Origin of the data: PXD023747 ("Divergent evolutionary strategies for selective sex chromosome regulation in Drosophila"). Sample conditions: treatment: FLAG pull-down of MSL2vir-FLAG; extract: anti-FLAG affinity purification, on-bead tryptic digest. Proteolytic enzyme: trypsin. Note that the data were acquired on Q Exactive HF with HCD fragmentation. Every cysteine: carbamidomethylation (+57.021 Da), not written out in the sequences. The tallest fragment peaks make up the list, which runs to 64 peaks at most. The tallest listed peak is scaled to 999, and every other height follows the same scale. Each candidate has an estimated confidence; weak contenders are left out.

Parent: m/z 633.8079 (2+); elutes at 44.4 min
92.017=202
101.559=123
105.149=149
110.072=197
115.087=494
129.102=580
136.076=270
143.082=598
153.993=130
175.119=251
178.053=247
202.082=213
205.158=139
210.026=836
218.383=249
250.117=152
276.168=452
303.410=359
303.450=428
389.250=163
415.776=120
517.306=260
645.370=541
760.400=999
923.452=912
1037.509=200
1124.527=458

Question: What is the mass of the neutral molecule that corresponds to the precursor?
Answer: The value is 1265.601 Da, the product of (m/z − 1.00728) and 2.

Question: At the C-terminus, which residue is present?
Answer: That is arginine (R).

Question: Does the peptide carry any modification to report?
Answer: No modifications to list.

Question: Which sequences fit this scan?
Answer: AASNYDQQLTR
Assignment confidence: 99%

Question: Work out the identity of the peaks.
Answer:
y(6) 760.40
y(7) 923.45
b(2) 143.08
y(5) 645.37
a(2) 115.09
y(9) 1124.53
y(2) 276.17
imm. Y 136.08
y(4) 517.31
y(1) 175.12
internal SN 202.08
y(8) 1037.51
y(3) 389.25

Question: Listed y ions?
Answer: y1, y2, y3, y4, y5, y6, y7, y8 and y9.